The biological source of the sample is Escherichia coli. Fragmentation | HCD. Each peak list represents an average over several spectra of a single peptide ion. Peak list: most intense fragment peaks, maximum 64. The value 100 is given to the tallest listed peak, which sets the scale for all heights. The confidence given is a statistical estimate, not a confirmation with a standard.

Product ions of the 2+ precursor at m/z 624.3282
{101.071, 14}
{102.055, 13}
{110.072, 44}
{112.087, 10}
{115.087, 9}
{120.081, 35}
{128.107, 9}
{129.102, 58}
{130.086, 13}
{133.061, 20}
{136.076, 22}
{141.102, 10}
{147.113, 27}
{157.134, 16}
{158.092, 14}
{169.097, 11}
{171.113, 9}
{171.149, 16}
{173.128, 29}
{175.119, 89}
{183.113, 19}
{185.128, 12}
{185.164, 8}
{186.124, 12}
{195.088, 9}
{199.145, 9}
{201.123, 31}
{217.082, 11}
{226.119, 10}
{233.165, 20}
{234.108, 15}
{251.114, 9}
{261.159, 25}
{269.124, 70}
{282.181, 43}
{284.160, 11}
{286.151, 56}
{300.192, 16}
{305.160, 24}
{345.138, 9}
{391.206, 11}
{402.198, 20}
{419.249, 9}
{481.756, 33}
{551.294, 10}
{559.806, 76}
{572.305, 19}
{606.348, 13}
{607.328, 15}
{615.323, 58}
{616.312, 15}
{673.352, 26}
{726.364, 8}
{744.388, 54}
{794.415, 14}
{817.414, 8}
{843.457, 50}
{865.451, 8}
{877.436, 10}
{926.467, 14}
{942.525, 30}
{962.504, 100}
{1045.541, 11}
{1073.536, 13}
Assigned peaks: 175.119: y1 | 794.415: y7 | 865.451: y8 | 962.504: y9 | 481.756: y9 2+ | 559.806: y10 2+ | 286.151: b2 | 926.467: b9 | 1073.536: b10 | 158.092: y1-NH3 | 305.160: y2-NH3 | 551.294: y10-NH3 2+ | 269.124: b2-NH3 | 102.055: a1 | 1045.541: a10 | 615.323: precursor-H2O 2+ | 141.102: internal PA-CO | 169.097: internal PA | 173.128: internal SL-CO | 183.113: internal SL-H2O | 201.123: internal SL | 226.119: internal PAG | 233.165: internal LF-CO | 261.159: internal LF | 101.071: Q immonium | 112.087: R-NH3 immonium | 120.081: F immonium
Top candidate: ERPAGSQSLFR
Confidence: confident
Other contenders: none close
PTMs: none
Calculated mass: 1246.6418 Da
Matched intensity: 54%
Bond coverage: 6 of 10
Source protein: DNA-binding transcriptional repressor YiaJ (yiaJ, P37671)
Species: Escherichia coli
Order not shown by the fragments: G5-L9